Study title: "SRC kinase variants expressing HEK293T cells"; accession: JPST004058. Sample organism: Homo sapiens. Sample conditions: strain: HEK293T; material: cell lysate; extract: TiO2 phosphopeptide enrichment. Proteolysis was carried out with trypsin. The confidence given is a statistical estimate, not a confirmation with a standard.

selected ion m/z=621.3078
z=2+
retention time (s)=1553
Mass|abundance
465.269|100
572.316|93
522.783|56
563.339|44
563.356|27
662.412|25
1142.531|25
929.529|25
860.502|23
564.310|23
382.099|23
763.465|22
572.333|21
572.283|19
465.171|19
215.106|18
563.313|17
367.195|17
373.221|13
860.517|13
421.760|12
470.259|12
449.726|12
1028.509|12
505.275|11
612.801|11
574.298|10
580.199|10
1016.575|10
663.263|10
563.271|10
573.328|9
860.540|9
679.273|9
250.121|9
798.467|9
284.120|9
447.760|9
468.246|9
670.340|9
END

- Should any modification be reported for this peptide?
  Yes, it has phosphorylation on S3.

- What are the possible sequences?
  VDS[Phospho]PTVTTTLK
Confidence in the match: 99%

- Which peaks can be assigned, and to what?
  m/z 215.106: b2
m/z 284.120: b3-H3PO4
m/z 373.221: y7-H2O++
m/z 382.099: b3
m/z 421.760: y8-H2O++
m/z 465.171: internal S[Phospho]PTV
m/z 465.269: y9-H3PO4++
m/z 522.783: y10-H3PO4++
m/z 563.339: y5
m/z 572.316: precursor-H3PO4++
m/z 580.199: b5
m/z 612.801: precursor-NH3++
m/z 662.412: y6
m/z 679.273: b6
m/z 763.465: y7
m/z 860.502: y8
m/z 929.529: y9-H3PO4
m/z 1142.531: y10

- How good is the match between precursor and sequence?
  The m/z should be 621.3049 in theory, so the error is +4.7 ppm.

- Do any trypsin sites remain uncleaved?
  None were missed.

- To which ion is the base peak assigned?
  The ion observed at m/z 465.269 is y9-H3PO4++. It represents the last 9 residues (SPTVTTTLK), charge 2+ after loss of phosphoric acid.

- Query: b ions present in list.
  b2, b3, b5 and b6.